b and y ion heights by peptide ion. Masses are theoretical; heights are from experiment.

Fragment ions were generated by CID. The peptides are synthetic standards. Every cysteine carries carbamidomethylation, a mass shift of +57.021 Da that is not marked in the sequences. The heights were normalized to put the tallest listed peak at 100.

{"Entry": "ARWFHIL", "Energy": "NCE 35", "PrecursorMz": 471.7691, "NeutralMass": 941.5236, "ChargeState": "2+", "mz_array": [245.186, 349.680, 358.200, 382.245, 406.222, 414.225, 561.293, 698.352, 715.393, 811.436], "intensity_array": [11, 100, 1, 5, 96, 2, 7, 63, 2, 1], "ion": ["y2+", "b5++", "y5++", "y3+", "b6++", "b3+", "b4+", "b5+", "y5+", "b6+"]}

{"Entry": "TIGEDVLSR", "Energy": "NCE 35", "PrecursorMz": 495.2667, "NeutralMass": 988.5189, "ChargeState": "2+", "mz_array": [215.139, 262.151, 272.160, 375.235, 388.201, 401.203, 444.743, 474.303, 516.230, 589.330, 615.298, 718.373, 728.383, 775.394], "intensity_array": [18, 3, 1, 4, 1, 3, 3, 4, 1, 7, 2, 3, 1, 100], "ion": ["b2+", "y2+", "b3+", "y3+", "y7++", "b4+", "y8++", "y4+", "b5+", "y5+", "b6+", "y6+", "b7+", "y7+"]}

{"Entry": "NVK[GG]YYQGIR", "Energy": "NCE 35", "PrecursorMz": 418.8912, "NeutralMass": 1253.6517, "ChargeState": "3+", "mz_array": [175.119, 214.119, 228.632, 288.203, 310.164, 318.677, 345.224, 391.695, 400.208, 456.257, 473.283, 484.235, 521.277, 570.812, 619.320, 636.346], "intensity_array": [2, 11, 1, 2, 2, 4, 20, 5, 14, 13, 9, 1, 100, 7, 2, 1], "ion": ["y1+", "b2+", "b3++", "y2+", "b4++", "y5++", "y3+", "b5++", "y6++", "b3+", "y4+", "b7++", "y7++", "y8++", "b4+", "y5+"]}

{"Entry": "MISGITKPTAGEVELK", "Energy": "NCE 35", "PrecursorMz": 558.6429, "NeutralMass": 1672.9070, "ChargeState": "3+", "mz_array": [245.132, 332.164, 472.258, 502.269, 536.306, 586.830, 593.810, 643.372, 671.882, 674.372, 707.866, 715.398, 771.940, 943.509], "intensity_array": [8, 1, 4, 3, 2, 8, 1, 3, 7, 1, 1, 100, 8, 2], "ion": ["b2+", "b3+", "y9++", "b5+", "y10++", "y11++", "b12++", "y12++", "y13++", "y6+", "b14++", "y14++", "y15++", "y9+"]}

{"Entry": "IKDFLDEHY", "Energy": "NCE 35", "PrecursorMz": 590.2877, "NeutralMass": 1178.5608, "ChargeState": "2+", "mz_array": [182.081, 242.186, 252.644, 319.140, 338.650, 357.213, 431.221, 448.183, 469.698, 499.751, 504.282, 533.746, 563.210, 617.366, 676.294, 732.393, 823.362, 861.435, 938.389, 998.494, 1066.484], "intensity_array": [10, 17, 2, 9, 1, 10, 7, 25, 2, 70, 8, 38, 26, 11, 16, 31, 25, 4, 100, 20, 2], "ion": ["y1+", "b2+", "b4++", "y2+", "y5++", "b3+", "b7++", "y3+", "y7++", "b8++", "b4+", "y8++", "y4+", "b5+", "y5+", "b6+", "y6+", "b7+", "y7+", "b8+", "y8+"]}

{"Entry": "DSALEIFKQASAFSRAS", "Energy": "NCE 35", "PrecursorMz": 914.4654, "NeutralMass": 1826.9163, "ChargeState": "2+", "mz_array": [274.103, 333.188, 387.187, 420.220, 462.730, 516.230, 516.772, 526.778, 552.290, 567.289, 600.312, 629.314, 631.325, 638.326, 656.854, 704.859, 721.375, 725.358, 748.375, 776.383, 777.917, 796.395, 813.436, 826.426, 856.952, 861.944, 924.453, 1032.536, 1052.548, 1103.573, 1190.605, 1199.617, 1261.642, 1312.701, 1408.711, 1441.743, 1495.743], "intensity_array": [2, 3, 7, 10, 3, 22, 6, 6, 2, 19, 7, 18, 2, 20, 11, 2, 15, 47, 6, 15, 16, 61, 16, 37, 93, 43, 71, 21, 64, 17, 6, 100, 6, 38, 6, 21, 2], "ion": ["b3+", "y3+", "b4+", "y4+", "y9++", "b5+", "b9++", "y10++", "b10++", "y5+", "y11++", "b6+", "b12++", "y6+", "y12++", "b13++", "y13++", "y7+", "b14++", "b7+", "y14++", "y8+", "y15++", "b15++", "y16++", "b16++", "y9+", "b9+", "y10+", "b10+", "b11+", "y11+", "b12+", "y12+", "b13+", "y13+", "b14+"]}

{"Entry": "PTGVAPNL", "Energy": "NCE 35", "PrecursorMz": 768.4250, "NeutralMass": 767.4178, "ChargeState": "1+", "mz_array": [246.145, 256.129, 343.198, 355.198, 414.235, 426.235, 523.287, 570.325, 637.330, 671.372], "intensity_array": [4, 8, 71, 10, 48, 100, 21, 6, 40, 6], "ion": ["y2+", "b3+", "y3+", "b4+", "y4+", "b5+", "b6+", "y6+", "b7+", "y7+"]}

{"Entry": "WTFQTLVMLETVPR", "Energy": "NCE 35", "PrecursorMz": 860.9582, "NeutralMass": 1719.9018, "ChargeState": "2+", "mz_array": [272.172, 288.134, 371.240, 435.203, 472.288, 563.261, 601.330, 643.860, 664.309, 714.414, 717.395, 767.919, 777.393, 845.455, 876.461, 944.523, 1007.502, 1057.607, 1120.586, 1158.655, 1249.629, 1286.714, 1350.676, 1433.782, 1449.745, 1534.830, 1546.797], "intensity_array": [30, 6, 23, 2, 28, 9, 78, 5, 9, 62, 42, 5, 24, 100, 16, 100, 17, 43, 31, 44, 17, 16, 17, 19, 14, 1, 9], "ion": ["y2+", "b2+", "y3+", "b3+", "y4+", "b4+", "y5+", "y11++", "b5+", "y6+", "y12++", "y13++", "b6+", "y7+", "b7+", "y8+", "b8+", "y9+", "b9+", "y10+", "b10+", "y11+", "b11+", "y12+", "b12+", "y13+", "b13+"]}

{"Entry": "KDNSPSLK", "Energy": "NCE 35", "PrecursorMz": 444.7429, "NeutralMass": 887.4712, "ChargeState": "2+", "mz_array": [147.113, 244.129, 260.197, 315.148, 323.182, 347.229, 358.172, 371.690, 542.257, 629.289, 645.357, 742.373], "intensity_array": [22, 100, 7, 1, 3, 3, 4, 2, 2, 2, 9, 3], "ion": ["y1+", "b2+", "y2+", "b6++", "y6++", "y3+", "b3+", "b7++", "b5+", "b6+", "y6+", "b7+"]}

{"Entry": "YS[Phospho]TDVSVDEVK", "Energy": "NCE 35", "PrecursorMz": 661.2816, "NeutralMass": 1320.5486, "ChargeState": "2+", "mz_array": [246.181, 331.069, 375.224, 432.117, 445.727, 490.251, 496.251, 547.144, 579.750, 589.319, 646.212, 676.351, 733.244, 775.420, 832.312, 890.447, 947.339, 991.494, 1076.382, 1158.493, 1175.450], "intensity_array": [9, 10, 9, 3, 1, 25, 2, 12, 2, 13, 19, 100, 1, 16, 1, 15, 3, 13, 2, 3, 2], "ion": ["y2+", "b2+", "y3+", "b3+", "y8++", "y4+", "y9++", "b4+", "y10++", "y5+", "b5+", "y6+", "b6+", "y7+", "b7+", "y8+", "b8+", "y9+", "b9+", "y10+", "b10+"]}

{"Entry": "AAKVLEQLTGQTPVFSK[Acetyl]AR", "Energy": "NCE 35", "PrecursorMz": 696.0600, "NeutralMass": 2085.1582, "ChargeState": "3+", "mz_array": [246.156, 370.245, 370.719, 416.262, 423.745, 427.261, 474.269, 477.785, 483.329, 503.294, 538.298, 566.809, 570.325, 612.372, 617.333, 620.848, 650.362, 669.375, 673.875, 718.909, 737.904, 740.430, 749.430, 792.443, 802.426, 835.959, 846.483, 853.514, 858.968, 908.502, 921.012, 947.531, 954.562, 956.531, 1011.583, 1075.589, 1132.611, 1139.642, 1240.690], "intensity_array": [2, 3, 1, 5, 58, 2, 11, 8, 7, 13, 3, 4, 11, 41, 6, 59, 29, 5, 3, 8, 3, 5, 8, 8, 4, 6, 100, 8, 1, 1, 8, 11, 10, 6, 4, 1, 2, 8, 15], "ion": ["y2+", "b4+", "b7++", "y3+", "y7++", "b8++", "y8++", "b9++", "b5+", "y4+", "y9++", "y10++", "b11++", "b6+", "y11++", "b12++", "y5+", "b13++", "y12++", "b14++", "y13++", "b7+", "y6+", "b15++", "y14++", "b16++", "y7+", "b8+", "y15++", "y16++", "b17++", "y8+", "b9+", "b18++", "b10+", "y9+", "y10+", "b11+", "b12+"]}

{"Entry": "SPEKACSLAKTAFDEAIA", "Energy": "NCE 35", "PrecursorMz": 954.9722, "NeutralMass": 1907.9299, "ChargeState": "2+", "mz_array": [442.230, 513.267, 536.776, 587.300, 618.827, 622.819, 665.314, 673.297, 696.353, 736.351, 753.867, 760.329, 798.409, 818.388, 837.399, 853.906, 862.930, 873.413, 910.448, 911.456, 944.451, 965.494, 1036.531, 1072.546, 1149.615, 1173.593, 1236.647, 1244.630, 1391.699, 1396.678, 1467.715, 1506.726], "intensity_array": [2, 2, 1, 1, 1, 3, 1, 4, 2, 4, 9, 3, 6, 11, 6, 27, 4, 13, 100, 44, 7, 2, 6, 8, 3, 4, 4, 4, 4, 2, 2, 3], "ion": ["b4+", "b5+", "b10++", "b11++", "y12++", "b12++", "y6+", "b6+", "b13++", "y7+", "b14++", "b7+", "y15++", "b15++", "y8+", "b16++", "y16++", "b8+", "b17++", "y17++", "b9+", "y9+", "y10+", "b10+", "y11+", "b11+", "y12+", "b12+", "b13+", "y13+", "y14+", "b14+"]}

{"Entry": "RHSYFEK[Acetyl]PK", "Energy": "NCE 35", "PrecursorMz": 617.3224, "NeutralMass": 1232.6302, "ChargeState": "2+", "mz_array": [244.166, 294.167, 345.695, 381.199, 410.690, 414.271, 470.742, 495.743, 539.272, 543.314, 544.263, 690.382, 691.331, 820.374, 853.445, 940.477, 990.479, 1077.536, 1087.532], "intensity_array": [26, 2, 1, 2, 2, 22, 7, 16, 3, 5, 9, 4, 8, 41, 3, 6, 100, 14, 2], "ion": ["y2+", "b2+", "y5++", "b3+", "b6++", "y3+", "y7++", "b7++", "y8++", "y4+", "b4+", "y5+", "b5+", "b6+", "y6+", "y7+", "b7+", "y8+", "b8+"]}